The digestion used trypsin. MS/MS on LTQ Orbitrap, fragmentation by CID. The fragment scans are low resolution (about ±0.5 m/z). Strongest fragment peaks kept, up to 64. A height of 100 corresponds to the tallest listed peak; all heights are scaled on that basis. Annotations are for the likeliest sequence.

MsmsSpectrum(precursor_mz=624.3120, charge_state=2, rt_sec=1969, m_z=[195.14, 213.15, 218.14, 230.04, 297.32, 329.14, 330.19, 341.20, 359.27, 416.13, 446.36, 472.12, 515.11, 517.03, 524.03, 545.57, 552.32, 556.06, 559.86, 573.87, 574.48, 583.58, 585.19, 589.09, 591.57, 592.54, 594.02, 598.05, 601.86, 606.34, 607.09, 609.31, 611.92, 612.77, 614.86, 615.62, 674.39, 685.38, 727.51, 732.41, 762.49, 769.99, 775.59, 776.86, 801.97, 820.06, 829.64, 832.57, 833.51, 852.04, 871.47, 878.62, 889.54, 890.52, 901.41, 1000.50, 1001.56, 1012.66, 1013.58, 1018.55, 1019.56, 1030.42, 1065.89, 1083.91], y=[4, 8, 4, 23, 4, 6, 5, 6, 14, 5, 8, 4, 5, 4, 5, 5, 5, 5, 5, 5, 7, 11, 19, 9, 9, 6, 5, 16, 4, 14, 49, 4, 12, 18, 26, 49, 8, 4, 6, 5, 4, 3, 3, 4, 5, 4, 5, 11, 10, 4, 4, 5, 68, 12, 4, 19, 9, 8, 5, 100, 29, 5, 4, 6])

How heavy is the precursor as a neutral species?
Subtract 1.00728 from the m/z and multiply the result by 2: 1246.609 Da.

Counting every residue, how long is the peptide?
Peptide length = 12 residues.

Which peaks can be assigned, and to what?
213.15 b(2)-NH3+, 218.14 y(2)+, 230.04 b(2)+, 341.20 b(3)-H2O+, 359.27 b(3)+, 446.36 y(4)+, 573.87 y(11)++, 615.62 p-H2O++, 674.39 y(6)+, 685.38 b(7)-H2O+, 775.59 y(7)+, 832.57 y(8)+, 871.47 y(9)-H2O+, 889.54 y(9)+, 890.52 y(9)+ 13C, 901.41 b(9)+, 1000.50 y(10)-H2O+, 1018.55 y(10)+, 1019.56 y(10)+ 13C, 1030.42 b(10)+

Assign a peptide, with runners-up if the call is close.
TQEGGTEVVEAK
Posterior probability: 0.99

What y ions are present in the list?
y2, y4, y6, y7, y8, y9, y10 and y11.

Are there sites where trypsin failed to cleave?
No missed sites.

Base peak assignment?
The signal at m/z 1018.55 is annotated y(10)+: the last 10 residues (EGGTEVVEAK), charge 1+.